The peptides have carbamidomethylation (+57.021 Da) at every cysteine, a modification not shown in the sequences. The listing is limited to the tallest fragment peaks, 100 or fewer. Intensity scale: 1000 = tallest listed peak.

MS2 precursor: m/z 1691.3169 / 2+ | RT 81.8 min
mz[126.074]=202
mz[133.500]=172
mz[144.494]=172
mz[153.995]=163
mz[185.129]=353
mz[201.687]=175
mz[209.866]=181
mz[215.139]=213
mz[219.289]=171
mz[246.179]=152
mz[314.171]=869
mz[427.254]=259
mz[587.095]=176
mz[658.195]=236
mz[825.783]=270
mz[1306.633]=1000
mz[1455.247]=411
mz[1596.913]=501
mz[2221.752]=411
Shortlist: {"IAELVDEGTWCPLNSLYNPEDFETATGIVK": "60%"}
Measured neutral mass: 3380.619 Da
Annotation: 185.129 [b_2], 246.179 [y_2], 314.171 [b_3], 427.254 [b_4], 1306.633 [y_12]

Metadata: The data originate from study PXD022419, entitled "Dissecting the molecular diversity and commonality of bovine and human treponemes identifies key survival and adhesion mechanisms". Recorded for this sample: material: cell pellet. For digestion, trypsin was used. Acquired on Q Exactive.